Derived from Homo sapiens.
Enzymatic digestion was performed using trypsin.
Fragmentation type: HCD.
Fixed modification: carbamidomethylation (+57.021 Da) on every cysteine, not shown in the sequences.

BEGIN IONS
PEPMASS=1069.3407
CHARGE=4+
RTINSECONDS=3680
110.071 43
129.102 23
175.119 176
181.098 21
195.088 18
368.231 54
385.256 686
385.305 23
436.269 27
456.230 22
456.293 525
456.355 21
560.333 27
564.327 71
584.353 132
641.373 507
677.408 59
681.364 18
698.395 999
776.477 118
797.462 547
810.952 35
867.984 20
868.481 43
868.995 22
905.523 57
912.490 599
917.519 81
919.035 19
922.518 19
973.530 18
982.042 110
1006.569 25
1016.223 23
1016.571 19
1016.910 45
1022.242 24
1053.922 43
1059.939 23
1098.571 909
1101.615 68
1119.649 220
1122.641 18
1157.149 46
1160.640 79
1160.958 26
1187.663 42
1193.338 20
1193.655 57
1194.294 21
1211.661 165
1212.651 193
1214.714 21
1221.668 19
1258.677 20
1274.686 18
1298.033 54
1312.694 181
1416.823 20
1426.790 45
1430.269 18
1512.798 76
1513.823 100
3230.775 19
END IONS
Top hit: LKGHQLVETLPTVGFNVEPLKAPGHVSLTLWDVGGQAPLR
Chance of being right: 98%
Modified residues: none | Explained intensity: 86% | Source protein: ADP-ribosylation factor-like protein 11 (ARL11, Q969Q4) | Position in protein: 32-71 | Order not fixed by the main ion series: L1-H4, P11-V13, G14-F15, P19-L28, P38-L39
Assignments: 698.40 = y7, 1098.57 = y10, 385.26 = y3, 912.49 = y9, 797.46 = y8, 456.29 = y4, 641.37 = y6, 1119.65 = b10, 1212.65 = y23-NH3 2+, 1312.69 = y12, 175.12 = y1, 1211.66 = y11, 584.35 = y5, 776.48 = b7, 982.04 = b18 2+, 917.52 = b17 2+, 564.33 = b5, 677.41 = b6, 1193.66 = y11-H2O, 905.52 = b8, 368.23 = y3-NH3, 110.07 = imm. H, 810.95 = b15 2+, 560.33 = b10 2+, 436.27 = b4, 1006.57 = b9, 867.98 = b16 2+, 1416.82 = b13, 681.36 = y7-NH3, 195.09 = internal GH, 973.53 = b18-NH3 2+